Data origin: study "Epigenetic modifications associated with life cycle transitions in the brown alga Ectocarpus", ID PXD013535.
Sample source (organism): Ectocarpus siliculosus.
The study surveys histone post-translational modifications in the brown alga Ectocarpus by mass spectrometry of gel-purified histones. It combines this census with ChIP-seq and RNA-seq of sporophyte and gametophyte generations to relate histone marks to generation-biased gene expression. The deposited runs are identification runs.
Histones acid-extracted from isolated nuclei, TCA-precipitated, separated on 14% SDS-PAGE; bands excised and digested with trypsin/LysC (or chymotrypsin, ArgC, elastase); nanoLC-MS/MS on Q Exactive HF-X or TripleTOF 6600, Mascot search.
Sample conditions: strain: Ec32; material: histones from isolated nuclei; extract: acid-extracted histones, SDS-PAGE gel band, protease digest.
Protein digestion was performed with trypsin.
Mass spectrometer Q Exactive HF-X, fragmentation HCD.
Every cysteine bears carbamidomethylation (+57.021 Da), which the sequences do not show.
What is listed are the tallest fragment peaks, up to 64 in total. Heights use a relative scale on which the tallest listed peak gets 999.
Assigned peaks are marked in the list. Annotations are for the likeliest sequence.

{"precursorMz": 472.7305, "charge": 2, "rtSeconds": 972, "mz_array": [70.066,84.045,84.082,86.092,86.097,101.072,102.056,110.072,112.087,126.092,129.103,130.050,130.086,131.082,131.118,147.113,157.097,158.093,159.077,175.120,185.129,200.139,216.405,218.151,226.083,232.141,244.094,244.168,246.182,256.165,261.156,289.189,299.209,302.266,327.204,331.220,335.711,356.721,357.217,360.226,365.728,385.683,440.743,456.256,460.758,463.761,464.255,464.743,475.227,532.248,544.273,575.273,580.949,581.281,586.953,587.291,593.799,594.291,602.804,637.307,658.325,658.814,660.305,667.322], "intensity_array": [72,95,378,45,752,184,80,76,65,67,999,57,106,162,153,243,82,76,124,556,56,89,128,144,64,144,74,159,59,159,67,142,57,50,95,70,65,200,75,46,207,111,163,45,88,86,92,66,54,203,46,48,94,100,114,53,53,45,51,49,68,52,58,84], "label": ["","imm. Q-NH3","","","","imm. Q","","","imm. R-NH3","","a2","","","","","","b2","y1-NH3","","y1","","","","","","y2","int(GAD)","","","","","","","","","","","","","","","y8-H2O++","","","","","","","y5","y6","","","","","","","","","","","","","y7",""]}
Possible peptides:
- GVQQGGADGR (0.99)
Mods: none
Precursor error: -0.8 ppm
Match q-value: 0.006
Source protein: Uncharacterized protein (Esi_0173_0067, D7FN35)
Residues: 240-249
Protein's organism: Ectocarpus siliculosus
Neutral mass: 943.446 Da
Order not shown by the fragments: G1-V2, G6-D8